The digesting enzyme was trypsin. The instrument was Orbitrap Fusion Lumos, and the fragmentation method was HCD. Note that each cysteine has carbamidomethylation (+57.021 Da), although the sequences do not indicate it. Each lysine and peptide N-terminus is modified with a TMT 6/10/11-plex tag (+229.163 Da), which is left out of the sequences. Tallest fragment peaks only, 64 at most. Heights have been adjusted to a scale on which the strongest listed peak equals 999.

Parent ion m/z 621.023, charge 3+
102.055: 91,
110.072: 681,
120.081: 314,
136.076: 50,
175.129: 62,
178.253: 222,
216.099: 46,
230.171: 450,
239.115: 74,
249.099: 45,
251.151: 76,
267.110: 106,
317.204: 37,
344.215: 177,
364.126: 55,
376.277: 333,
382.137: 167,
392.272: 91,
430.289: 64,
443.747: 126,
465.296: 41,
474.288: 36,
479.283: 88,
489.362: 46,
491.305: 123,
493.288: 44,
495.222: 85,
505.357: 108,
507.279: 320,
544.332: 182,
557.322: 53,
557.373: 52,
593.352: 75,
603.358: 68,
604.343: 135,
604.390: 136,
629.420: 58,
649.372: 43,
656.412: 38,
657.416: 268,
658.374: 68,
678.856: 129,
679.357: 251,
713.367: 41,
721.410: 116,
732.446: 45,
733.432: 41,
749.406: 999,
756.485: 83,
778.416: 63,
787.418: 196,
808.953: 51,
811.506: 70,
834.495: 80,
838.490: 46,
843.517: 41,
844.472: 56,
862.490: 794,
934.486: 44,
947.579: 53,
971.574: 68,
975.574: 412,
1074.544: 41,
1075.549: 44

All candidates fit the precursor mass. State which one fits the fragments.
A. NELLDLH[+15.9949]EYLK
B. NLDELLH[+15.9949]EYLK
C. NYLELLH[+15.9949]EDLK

Answer: C

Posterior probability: 0.90
Ion assignments:
102.06	immonium E
110.07	immonium H
136.08	immonium Y
230.17	whole tag
344.22	b1
376.28	y1
443.75	y5^2+
479.28	a2
489.36	y2
507.28	b2
604.39	y3
721.41	a4
733.43	y4
749.41	b4
834.50	a5
844.47	b5-18
862.49	b5
947.58	a6
975.57	b6